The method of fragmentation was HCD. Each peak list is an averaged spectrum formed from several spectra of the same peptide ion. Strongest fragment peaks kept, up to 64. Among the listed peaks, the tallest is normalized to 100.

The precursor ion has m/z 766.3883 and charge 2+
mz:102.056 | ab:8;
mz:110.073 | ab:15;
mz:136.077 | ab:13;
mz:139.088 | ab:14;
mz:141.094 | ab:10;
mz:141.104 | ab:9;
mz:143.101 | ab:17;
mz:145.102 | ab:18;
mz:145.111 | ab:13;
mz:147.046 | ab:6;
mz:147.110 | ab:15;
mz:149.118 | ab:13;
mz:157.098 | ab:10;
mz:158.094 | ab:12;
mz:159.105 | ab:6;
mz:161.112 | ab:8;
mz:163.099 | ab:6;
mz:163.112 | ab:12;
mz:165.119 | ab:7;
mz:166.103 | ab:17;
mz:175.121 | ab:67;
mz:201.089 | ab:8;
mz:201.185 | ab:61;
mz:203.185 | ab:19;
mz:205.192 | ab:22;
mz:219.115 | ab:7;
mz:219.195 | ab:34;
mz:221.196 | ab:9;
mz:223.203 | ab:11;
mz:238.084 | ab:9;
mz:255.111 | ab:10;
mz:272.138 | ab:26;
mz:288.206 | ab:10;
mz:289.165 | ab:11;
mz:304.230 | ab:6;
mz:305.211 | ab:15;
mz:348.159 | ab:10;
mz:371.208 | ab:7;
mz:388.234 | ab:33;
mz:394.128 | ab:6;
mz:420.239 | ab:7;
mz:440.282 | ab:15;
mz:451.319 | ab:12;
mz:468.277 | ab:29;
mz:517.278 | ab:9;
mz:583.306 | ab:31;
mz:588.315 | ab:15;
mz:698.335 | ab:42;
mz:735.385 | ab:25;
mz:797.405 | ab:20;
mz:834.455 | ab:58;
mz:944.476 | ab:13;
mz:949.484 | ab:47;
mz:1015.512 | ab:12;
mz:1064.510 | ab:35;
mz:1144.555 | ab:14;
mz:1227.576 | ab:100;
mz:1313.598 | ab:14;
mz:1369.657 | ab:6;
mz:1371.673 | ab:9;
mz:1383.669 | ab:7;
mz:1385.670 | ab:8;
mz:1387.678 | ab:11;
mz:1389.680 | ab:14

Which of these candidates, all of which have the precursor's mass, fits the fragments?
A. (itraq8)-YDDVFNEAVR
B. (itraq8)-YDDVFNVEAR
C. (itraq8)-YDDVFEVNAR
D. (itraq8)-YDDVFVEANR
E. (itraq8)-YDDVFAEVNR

E, that is, (itraq8)-YDDVFAEVNR. Ion types: b and y; matched: 11 for A, 11 for B, 11 for C, 12 for D and 16 for E.

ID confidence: 0.99
Peak assignments: {"y1": 175.12, "y2": 289.17, "y3": 388.23, "y4": 517.28, "y5": 588.32, "y6": 735.39, "y7": 834.46, "y8": 949.48, "y9": 1064.51, "b1": 468.28, "b2": 583.31, "b3": 698.34, "b4": 797.41, "b5": 944.48, "b6": 1015.51, "b7": 1144.56, "y1-17": 158.09, "y2-17": 272.14, "y3-17": 371.21, "a1": 440.28, "internal AE": 201.09, "internal FA": 219.12, "internal FAE": 348.16, "Imm-E": 102.06, "Imm-Y": 136.08, "whole tag": 305.21}